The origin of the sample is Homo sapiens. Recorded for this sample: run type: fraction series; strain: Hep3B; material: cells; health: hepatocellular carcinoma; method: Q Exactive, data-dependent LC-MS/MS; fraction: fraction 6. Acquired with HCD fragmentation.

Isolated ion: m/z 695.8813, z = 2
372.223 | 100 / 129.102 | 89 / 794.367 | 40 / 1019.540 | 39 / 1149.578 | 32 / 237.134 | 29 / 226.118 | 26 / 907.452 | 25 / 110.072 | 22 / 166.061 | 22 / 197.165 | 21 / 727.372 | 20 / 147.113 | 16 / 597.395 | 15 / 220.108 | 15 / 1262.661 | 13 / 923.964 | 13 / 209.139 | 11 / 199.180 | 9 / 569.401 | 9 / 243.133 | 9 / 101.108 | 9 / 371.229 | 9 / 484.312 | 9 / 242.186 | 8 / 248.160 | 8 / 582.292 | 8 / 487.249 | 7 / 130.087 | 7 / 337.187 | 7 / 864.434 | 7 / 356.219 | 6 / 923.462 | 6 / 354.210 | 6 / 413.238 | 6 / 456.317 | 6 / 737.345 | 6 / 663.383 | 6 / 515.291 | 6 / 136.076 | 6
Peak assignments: y1 147.113, y3 372.223, y4 487.249, y6 737.345, y7 794.367, y8 907.452, y10 1149.578, y11 1262.661, b2 242.186, b3 371.229, b4 484.312, b5 597.395, b9 1019.540, y1-H2O 129.102, y1-NH3 130.087, y3-H2O 354.210, a1 101.108, a4 456.317, a5 569.401, internal-PQ 226.118, internal-IE 243.133, internal-IEL 356.219, internal-ELLG 413.238, immonium Y 136.076
Putative peptide: KIELLGSYDPQK
How sure: 99%
Formula: C63H103N15O20
Calculated mass: 1389.7504 Da
Bonds covered: 9 of 11
Protein match: Low molecular weight phosphotyrosine protein phosphatase (ACP1, P24666)
Precursor neutral mass: 1389.748 Da
Order taken from the database: S7-Y8, P10-Q11